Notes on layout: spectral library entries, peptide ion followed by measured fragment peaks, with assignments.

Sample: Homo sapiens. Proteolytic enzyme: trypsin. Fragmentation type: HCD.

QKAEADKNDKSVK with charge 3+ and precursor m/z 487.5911
1058.5138 = 4
690.3769 = 20 "y6+"
672.3630 = 6 "y6-H2O+"
649.3251 = 10 "b12-NH3++"
648.8320 = 6 "b12-H2O++"
640.3215 = 4
626.2806 = 9 "b6-NH3+"
625.2931 = 13 "b6-H2O+"
602.8115 = 31 "y11++"
599.7888 = 5 "b11-NH3++"
594.3015 = 4 "y11-NH3++"
593.8070 = 5 "y11-H2O++"
576.3350 = 7 "y5+"
567.2914 = 6 "y10++"
502.7717 = 10 "y9++"
492.2231 = 4 "b9-NH3++"
481.9211 = 70 "precursor-NH3+++"
481.5914 = 40 "precursor-H2O+++"
479.2242 = 4
475.9168 = 20
475.5848 = 6
467.2536 = 5 "y8++"
461.3075 = 12 "y4+"
440.2134 = 5 "b4-NH3+"
439.2299 = 6 "b4-H2O+"
409.7401 = 17 "y7++"
401.2274 = 5 "y7-NH3++"
333.2133 = 9 "y3+"
311.1701 = 7 "b3-NH3+"
293.1607 = 6
246.1802 = 6 "y2+"
240.1337 = 20 "b2-NH3+"
239.1498 = 17 "b2-H2O+"
226.1187 = 6
222.1235 = 8
201.0870 = 9 "int. AE"
173.0919 = 5 "int. AE-CO"
147.1127 = 27 "y1+"
130.0863 = 19 "y1-NH3+"
129.1023 = 100 "y1-H2O+"
How sure: 99%

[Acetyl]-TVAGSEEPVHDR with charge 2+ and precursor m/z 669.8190
1096.5028 = 28 "y10+"
1047.5172 = 9
1025.4656 = 61 "y9+"
1008.4503 = 6
1007.4568 = 6 "y9-H2O+"
968.4452 = 18 "y8+"
881.4138 = 14 "y7+"
859.4550 = 7
752.3686 = 19 "y6+"
660.8290 = 7
660.3294 = 7
623.3264 = 52 "y5+"
446.2602 = 6
427.2050 = 11 "y3+"
377.1126 = 7
371.1921 = 15 "b4+"
361.0266 = 10
360.0274 = 8
359.0287 = 9
317.2181 = 6
314.1708 = 30 "b3+"
290.1461 = 10 "y2+"
290.0805 = 24
244.0743 = 20
243.1341 = 32 "b2+"
225.1234 = 100 "b2-H2O+"
189.0874 = 5
175.1190 = 34 "y1+"
171.1125 = 7 "int. VA"
171.0763 = 9
147.1127 = 15
147.0589 = 12
143.1181 = 8 "int. VA-CO"
136.0760 = 6
130.0865 = 10
129.1023 = 24
129.0662 = 6 "int. AG"
110.0716 = 11 "imm(H)"
102.0551 = 8 "imm(E)"
101.0713 = 8 "int. AG-CO"
How sure: 99%

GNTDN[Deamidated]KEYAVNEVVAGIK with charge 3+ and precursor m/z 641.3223
1291.6874 = 7 "y12+"
1162.6447 = 7 "y11+"
1093.4824 = 10 "b10+"
999.5809 = 13 "y10+"
994.4105 = 36 "b9+"
977.3898 = 17 "b9-NH3+"
976.3993 = 15 "b9-H2O+"
928.5447 = 20 "y9+"
923.3708 = 12 "b8+"
875.9451 = 10 "y16++"
840.4446 = 11
829.4763 = 100 "y8+"
823.3490 = 7
812.4511 = 15 "y8-NH3+"
760.3073 = 11 "b7+"
715.4340 = 38 "y7+"
586.3918 = 53 "y6+"
539.0050 = 8
507.9693 = 7
496.9897 = 14
489.1992 = 7 "b9-NH3++"
487.3234 = 58 "y5+"
471.9880 = 19
398.2141 = 7
388.2546 = 37 "y4+"
343.1611 = 14 "int. VNE"
317.2178 = 23 "y3+"
315.0398 = 47
297.0294 = 7
284.0084 = 13
244.0925 = 15 "int. NE"
226.0820 = 7 "int. NE-H2O"
214.1185 = 7 "int. VN"
172.0715 = 21 "b2+"
155.0450 = 11 "b2-NH3+"
147.1127 = 14 "y1+"
143.1178 = 7
136.0756 = 22 "imm(Y)"
129.1024 = 13 "y1-H2O+"
127.0502 = 11
How sure: 99%

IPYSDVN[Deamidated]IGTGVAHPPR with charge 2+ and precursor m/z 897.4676
1420.7256 = 21 "y14+"
1218.6686 = 26 "y12+"
1119.6039 = 29 "y11+"
1004.5659 = 25 "y10+"
892.4833 = 49
891.4818 = 31 "y9+"
888.4726 = 22 "precursor-H2O++"
841.4275 = 56 "y16++ isotope"
840.9316 = 34 "y16++"
792.3942 = 17 "y15++"
790.3697 = 18 "b7+"
409.7563 = 14
394.2639 = 15
369.2258 = 100 "y3+"
294.9530 = 32
272.1741 = 29 "y2+"
233.1298 = 14
221.0843 = 12
211.1431 = 10 "b2+"
166.7906 = 11
163.4306 = 9
146.6008 = 10
133.4864 = 9
131.9180 = 11
130.3784 = 9
119.6748 = 8
How sure: 99%

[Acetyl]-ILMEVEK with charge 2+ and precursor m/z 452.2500
923.8403 = 3
857.3884 = 3
748.3894 = 86 "y6+"
635.3062 = 86 "y5+"
612.6415 = 3
504.2663 = 44 "y4+"
489.1999 = 4 "int. MEVE"
486.2538 = 15 "y4-H2O+"
473.2418 = 3 "int. LMEV"
453.9648 = 4
375.2239 = 24 "y3+"
375.1805 = 3
374.6989 = 5 "y6++"
374.1722 = 28 "int. LME"
360.1585 = 13 "int. MEV"
358.1609 = 4 "int. EVE"
276.1548 = 27 "y2+"
269.1853 = 9 "b2+"
267.2055 = 2
261.0904 = 22 "int. ME"
258.1443 = 23 "y2-H2O+"
245.1314 = 18 "int. LM"
240.1333 = 10
233.0946 = 4 "int. ME-CO"
229.1183 = 5 "int. EV"
217.1365 = 35 "int. LM-CO"
211.1045 = 2
201.1234 = 6 "int. EV-CO"
183.1127 = 2
177.1118 = 10
175.0963 = 2
169.1334 = 25
156.1015 = 18 "b1+"
147.1125 = 20 "y1+"
133.0858 = 26
130.0863 = 5 "y1-NH3+"
129.1022 = 16 "y1-H2O+"
128.1069 = 100 "a1+"
128.0974 = 3
124.1126 = 2
How sure: 90%

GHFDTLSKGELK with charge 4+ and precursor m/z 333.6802
661.3864 = 10 "y6+"
574.3549 = 7 "y5+"
558.2293 = 8 "b5+"
540.2197 = 8 "b5-H2O+"
527.3320 = 5
457.1831 = 17 "b4+"
446.2607 = 41 "y4+"
422.1453 = 4
402.1973 = 5 "int. SKGE"
387.7388 = 6 "y7++"
342.1556 = 15 "b3+"
331.1974 = 31 "y6++"
324.1465 = 5 "b3-H2O+"
313.1576 = 4
312.5507 = 13
287.6813 = 5 "y5++"
279.1684 = 7 "y5-NH3++"
260.1966 = 29 "y2+"
257.6413 = 5
256.6161 = 5
251.1131 = 5
247.6110 = 6
216.1338 = 9 "int. SK"
195.0876 = 63 "b2+"
187.1440 = 5
187.0713 = 6 "int. GE"
179.1693 = 6
178.0611 = 21
175.1187 = 4
173.1284 = 4
167.0927 = 16 "a2+"
165.2202 = 5
164.1068 = 7
147.1127 = 28 "y1+"
130.0864 = 23 "y1-NH3+"
129.1023 = 100 "y1-H2O+"
122.0715 = 9
120.0809 = 22 "imm(F)"
114.1280 = 15
110.0715 = 21 "imm(H)"
How sure: 99%